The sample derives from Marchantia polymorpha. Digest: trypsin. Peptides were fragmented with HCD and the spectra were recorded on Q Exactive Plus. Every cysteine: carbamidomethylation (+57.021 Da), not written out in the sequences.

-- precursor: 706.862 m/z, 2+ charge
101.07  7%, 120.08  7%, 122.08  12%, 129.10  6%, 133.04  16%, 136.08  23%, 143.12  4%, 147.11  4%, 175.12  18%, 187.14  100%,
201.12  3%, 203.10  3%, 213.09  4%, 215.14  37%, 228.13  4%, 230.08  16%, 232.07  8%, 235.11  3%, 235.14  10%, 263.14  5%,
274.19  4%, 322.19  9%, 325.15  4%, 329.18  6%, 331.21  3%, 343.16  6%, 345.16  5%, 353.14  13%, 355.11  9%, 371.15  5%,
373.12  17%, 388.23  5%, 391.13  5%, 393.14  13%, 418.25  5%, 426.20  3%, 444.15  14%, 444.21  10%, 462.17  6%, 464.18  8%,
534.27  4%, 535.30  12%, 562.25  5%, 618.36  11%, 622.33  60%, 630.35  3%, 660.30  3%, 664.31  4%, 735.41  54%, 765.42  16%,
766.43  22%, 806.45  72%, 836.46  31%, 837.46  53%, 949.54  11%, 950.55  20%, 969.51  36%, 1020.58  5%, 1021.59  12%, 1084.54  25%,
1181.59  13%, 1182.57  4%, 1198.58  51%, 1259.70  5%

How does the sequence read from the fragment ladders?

A precursor at m/z 706.862 with charge 2+ means a neutral mass of 1411.709 Da.

From a start of water plus a proton (19.018), the y ions read from the C-terminal end:
y1 175.12: +156.10 = R
y2 274.19: +99.07 = V
y3 388.23: +114.04 = N
y4 535.30: +147.07 = F
y5 622.33: +87.03 = S
y6 735.41: +113.08 = L/I
y7 806.45: +71.04 = A
y8 969.51: +163.06 = Y
y9 1084.54: +115.03 = D
y10 1198.58: +114.04 = N
Delta (MH+ - last y): 214.14 = perhaps L/I + T (order unknown)

b series | from N-terminus | start H+ (1.007):
b2 215.14: +214.13 = perhaps L/I + T (order unknown)
b3 329.18: +114.04 = N
b4 444.21: +115.03 = D

Combined: <gap 214.13>NDYALSFNVR. These steps give only the mass of each gap. Mass does not tell L from I, so L stands for either.

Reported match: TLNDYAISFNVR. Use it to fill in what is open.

214.13: TL, 214.132 by calculation
Calculated mass 1411.710 Da; observed 1411.709 Da.

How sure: 99%
Assignments: 120.08 (imm. F) | 136.08 (imm. Y) | 175.12 (y1) | 187.14 (a2) | 201.12 (int. IS) | 215.14 (b2) | 228.13 (int. LN) | 230.08 (int. ND) | 235.11 (int. YA) | 274.19 (y2) | 329.18 (b3) | 343.16 (int. LND) | 388.23 (y3) | 393.14 (int. NDY) | 426.20 (b4-18) | 444.21 (b4) | 464.18 (int. NDYA) | 535.30 (y4) | 622.33 (y5) | 660.30 (b6-18) | 735.41 (y6) | 806.45 (y7) | 969.51 (y8) | 1084.54 (y9) | 1198.58 (y10)